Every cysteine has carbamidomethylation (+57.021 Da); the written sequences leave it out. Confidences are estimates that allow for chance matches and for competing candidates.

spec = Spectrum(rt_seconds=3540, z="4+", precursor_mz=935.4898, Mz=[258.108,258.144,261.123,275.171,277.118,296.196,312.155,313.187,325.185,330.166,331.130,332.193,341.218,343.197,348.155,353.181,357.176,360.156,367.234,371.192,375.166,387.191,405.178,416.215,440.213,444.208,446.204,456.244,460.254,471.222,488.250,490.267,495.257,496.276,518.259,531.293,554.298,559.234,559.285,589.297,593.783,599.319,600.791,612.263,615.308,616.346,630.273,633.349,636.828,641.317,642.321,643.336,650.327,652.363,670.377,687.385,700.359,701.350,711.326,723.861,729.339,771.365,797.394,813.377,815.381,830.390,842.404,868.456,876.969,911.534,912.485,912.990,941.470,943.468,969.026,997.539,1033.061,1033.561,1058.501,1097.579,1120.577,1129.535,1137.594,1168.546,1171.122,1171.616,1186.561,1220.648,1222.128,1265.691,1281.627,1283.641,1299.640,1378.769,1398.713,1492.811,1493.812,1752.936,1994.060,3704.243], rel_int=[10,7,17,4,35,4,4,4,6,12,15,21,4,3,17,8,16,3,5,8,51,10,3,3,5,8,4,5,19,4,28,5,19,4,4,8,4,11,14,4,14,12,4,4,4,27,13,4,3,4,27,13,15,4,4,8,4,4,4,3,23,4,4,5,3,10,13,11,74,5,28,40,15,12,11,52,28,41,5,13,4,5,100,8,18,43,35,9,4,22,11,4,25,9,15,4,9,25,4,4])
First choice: DKEADAVTLDAGLVFEAGLAPYNLKPVVAEFYGQK
Match probability: 99%
Modified residues: none | Elemental formula: C172H264N40O53 | Theoretical neutral mass: 3737.9192 Da | Error: +2.9 ppm | Explained intensity: 84% | Precursor neutral mass: 3737.930 Da
Fragment assignments:
- y2 +QK, 275.171
- y3 +G, 332.193
- y4 +Y, 495.257
- y5 +F, 642.321
- y6 +E, 771.365
- y7 +A, 842.404
- y8 +V, 941.470
- y10 +PV, 1137.594
- y11 +K, 1265.691
- y11^2+, 633.349
- y12 +L, 1378.769
- y13 +N, 1492.811
- y15 +PY, 1752.936
- y15^2+, 876.969
- y16^2+ +A, 912.485
- y17^2+ +L, 969.026
- y18 +G, 1994.060
- y18^2+, 997.539
- y19^2+ +A, 1033.061
- y20^2+ +E, 1097.579
- y21^2+ +F, 1171.122
- y22^2+ +V, 1220.648
- b4, 444.208
- b5 +D, 559.234
- b6 +A, 630.273
- b7 +V, 729.339
- b8 +T, 830.390
- b9 +L, 943.468
- b10 +D, 1058.501
- b11 +A, 1129.535
- b12 +G, 1186.561
- b12^2+, 593.783
- b13 +L, 1299.640
- b13^2+, 650.327
- b14 +V, 1398.713
- y2-17, 258.144
- y10-17, 1120.577
- y15-17^2+, 868.456
- b6-18, 612.263
- b7-18, 711.326
- b12-18, 1168.546
- b13-18, 1281.627
- b13-18^2+, 641.317
- a4, 416.215
- a7, 701.350
- internal ADA, 258.108
- internal PY, 261.123
- internal FE, 277.118
- internal PVV, 296.196
- internal TLD-18, 312.155
- internal AGLA, 313.187
- internal TLD, 330.166
- internal AGLV, 341.218
- internal FEA, 348.155
- internal ADAV, 357.176
- internal PVVA, 367.234
- internal EAGL, 371.192
- internal PYN, 375.166
- internal FEAG, 405.178
- internal APYN, 446.204
- internal PYNL, 488.250
- internal PVVAE, 496.276
- internal PYNLK, 616.346
- y16^2+ isotope, 912.990
- y19^2+ isotope, 1033.561
- y21^2+ isotope, 1171.616

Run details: Digestion protease: trypsin. These are HCD spectra acquired on Q Exactive.